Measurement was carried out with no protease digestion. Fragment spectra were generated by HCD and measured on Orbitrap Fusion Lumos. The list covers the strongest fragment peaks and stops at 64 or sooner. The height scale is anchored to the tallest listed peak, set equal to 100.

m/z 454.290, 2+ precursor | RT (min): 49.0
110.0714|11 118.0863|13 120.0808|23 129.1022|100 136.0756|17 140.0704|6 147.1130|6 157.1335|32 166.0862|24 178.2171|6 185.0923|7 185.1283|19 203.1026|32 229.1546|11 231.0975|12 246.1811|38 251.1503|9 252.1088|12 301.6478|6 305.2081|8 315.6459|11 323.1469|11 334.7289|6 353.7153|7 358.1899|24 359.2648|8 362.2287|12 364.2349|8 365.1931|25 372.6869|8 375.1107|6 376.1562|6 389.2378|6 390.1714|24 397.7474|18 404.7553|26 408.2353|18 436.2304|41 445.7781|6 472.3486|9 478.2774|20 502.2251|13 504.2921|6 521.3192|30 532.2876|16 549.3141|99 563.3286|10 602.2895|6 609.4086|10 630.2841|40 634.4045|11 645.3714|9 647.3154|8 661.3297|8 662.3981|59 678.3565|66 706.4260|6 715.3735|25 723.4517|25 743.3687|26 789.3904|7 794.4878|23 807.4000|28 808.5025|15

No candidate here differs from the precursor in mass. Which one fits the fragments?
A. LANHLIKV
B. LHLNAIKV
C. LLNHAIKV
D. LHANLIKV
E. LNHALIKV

LANHLIKV, candidate A.

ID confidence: high, 99%
Fragment matches:
| m/z | ion |
|---|---|
| 118.09 | y1+ |
| 246.18 | y2+ |
| 359.26 | y3+ |
| 472.35 | y4+ |
| 609.41 | y5+ |
| 305.21 | y5++ |
| 723.45 | y6+ |
| 362.23 | y6++ |
| 794.49 | y7+ |
| 397.75 | y7++ |
| 185.13 | b2+ |
| 436.23 | b4+ |
| 549.31 | b5+ |
| 662.40 | b6+ |
| 229.15 | y2-NH3+ |
| 706.43 | y6-NH3+ |
| 353.72 | y6-NH3++ |
| 389.24 | y7-NH3++ |
| 532.29 | b5-NH3+ |
| 645.37 | b6-NH3+ |
| 157.13 | a2+ |
| 408.24 | a4+ |
| 521.32 | a5+ |
| 634.40 | a6+ |
| 445.78 | parent-NH3++ |
| 323.15 | internal-ANH |
| 364.23 | internal-HLI |
| 365.19 | internal-NHL |
| 478.28 | internal-NHLI |
| 110.07 | immonium H |